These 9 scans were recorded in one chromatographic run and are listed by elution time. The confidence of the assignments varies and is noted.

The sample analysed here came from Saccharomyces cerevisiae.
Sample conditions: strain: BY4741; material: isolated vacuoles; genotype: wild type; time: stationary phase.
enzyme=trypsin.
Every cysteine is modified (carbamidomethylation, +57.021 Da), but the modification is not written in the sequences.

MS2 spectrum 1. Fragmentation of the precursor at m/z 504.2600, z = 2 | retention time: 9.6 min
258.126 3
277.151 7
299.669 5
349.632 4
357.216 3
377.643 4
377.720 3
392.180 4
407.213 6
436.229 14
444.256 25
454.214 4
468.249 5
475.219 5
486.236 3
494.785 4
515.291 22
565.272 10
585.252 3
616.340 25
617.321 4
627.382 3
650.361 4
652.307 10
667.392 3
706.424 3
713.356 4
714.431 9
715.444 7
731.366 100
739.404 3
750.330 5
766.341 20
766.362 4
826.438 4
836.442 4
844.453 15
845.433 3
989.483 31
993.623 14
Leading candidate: YIDMPQLK
Chance of being right: 0.30
Also possible: anything else 0.70
Fragment assignments: 277.15 is b2 | 392.18 is b3 | 616.34 is y5 | 713.36 is y6-H2O | 731.37 is y6 | 826.44 is y7-H2O | 844.45 is y7

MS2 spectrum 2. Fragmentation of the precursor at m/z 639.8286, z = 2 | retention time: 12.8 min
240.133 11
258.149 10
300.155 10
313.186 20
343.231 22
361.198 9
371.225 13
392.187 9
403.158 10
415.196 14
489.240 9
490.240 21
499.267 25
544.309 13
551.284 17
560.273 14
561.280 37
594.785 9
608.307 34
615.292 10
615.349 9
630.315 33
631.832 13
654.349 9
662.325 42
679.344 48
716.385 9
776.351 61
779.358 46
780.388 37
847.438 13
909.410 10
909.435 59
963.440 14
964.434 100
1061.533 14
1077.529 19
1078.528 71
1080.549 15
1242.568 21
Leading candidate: not identified

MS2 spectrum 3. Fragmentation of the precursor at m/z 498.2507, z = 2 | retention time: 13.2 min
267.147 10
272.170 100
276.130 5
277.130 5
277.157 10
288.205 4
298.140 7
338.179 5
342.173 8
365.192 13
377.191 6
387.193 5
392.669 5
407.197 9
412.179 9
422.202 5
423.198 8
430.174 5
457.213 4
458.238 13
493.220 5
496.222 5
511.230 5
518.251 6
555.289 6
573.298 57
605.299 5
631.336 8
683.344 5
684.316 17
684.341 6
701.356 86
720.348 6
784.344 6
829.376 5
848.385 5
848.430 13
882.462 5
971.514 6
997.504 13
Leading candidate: not identified

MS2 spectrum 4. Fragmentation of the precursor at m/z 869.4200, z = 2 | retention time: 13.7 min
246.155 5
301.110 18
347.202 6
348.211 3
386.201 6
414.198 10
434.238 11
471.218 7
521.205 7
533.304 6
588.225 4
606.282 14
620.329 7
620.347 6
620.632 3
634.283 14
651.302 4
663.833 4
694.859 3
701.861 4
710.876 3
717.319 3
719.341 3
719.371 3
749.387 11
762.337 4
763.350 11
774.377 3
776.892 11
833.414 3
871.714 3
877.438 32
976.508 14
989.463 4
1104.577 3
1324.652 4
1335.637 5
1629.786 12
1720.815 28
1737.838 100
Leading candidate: no reliable match

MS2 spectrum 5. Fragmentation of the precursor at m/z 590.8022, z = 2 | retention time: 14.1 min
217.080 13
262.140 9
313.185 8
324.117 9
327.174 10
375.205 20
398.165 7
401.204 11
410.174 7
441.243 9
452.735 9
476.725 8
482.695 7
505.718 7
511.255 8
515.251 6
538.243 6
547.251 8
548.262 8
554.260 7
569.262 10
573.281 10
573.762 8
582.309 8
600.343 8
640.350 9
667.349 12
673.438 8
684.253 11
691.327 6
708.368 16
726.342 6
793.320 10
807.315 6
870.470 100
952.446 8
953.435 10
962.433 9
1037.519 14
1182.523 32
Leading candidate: FYPGENVGIGK
Chance of being right: 0.60
Also possible: anything else 0.40
Fragment assignments: 398.17 is int PGEN | 554.26 is int PGENVG | 870.47 is y9

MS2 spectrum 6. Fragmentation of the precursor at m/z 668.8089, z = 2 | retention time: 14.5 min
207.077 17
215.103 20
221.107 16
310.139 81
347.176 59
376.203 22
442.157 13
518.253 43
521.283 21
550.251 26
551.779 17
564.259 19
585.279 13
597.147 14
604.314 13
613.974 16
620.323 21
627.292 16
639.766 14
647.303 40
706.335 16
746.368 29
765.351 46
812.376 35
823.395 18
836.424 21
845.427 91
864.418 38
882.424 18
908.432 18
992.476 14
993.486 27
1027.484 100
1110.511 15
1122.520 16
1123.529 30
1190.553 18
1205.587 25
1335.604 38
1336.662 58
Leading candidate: no reliable match

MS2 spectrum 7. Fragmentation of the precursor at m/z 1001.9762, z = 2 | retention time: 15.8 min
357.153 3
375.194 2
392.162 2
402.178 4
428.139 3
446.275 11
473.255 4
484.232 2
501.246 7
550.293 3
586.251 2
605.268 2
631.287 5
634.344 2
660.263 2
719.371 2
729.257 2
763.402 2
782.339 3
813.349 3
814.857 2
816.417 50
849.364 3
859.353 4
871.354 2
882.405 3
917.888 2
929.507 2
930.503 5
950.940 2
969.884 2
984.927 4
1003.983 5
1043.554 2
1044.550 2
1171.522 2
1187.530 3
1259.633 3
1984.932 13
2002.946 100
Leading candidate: no confident match

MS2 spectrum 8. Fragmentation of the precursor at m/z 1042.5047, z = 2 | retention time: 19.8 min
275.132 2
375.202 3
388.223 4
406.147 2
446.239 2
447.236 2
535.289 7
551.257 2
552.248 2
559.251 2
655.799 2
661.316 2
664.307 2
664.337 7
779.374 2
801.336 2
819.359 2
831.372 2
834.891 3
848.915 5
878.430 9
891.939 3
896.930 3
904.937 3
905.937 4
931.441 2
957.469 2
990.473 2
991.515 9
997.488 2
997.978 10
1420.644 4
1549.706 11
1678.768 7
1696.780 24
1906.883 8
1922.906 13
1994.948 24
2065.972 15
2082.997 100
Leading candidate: unassigned

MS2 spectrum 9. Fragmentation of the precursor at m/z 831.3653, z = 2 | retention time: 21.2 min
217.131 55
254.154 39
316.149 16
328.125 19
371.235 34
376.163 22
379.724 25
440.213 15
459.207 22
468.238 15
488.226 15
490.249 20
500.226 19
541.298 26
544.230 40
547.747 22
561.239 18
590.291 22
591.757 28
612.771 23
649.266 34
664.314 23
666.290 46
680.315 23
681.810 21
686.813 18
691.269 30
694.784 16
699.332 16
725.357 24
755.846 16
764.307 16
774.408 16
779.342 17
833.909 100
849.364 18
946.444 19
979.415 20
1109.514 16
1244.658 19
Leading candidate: none found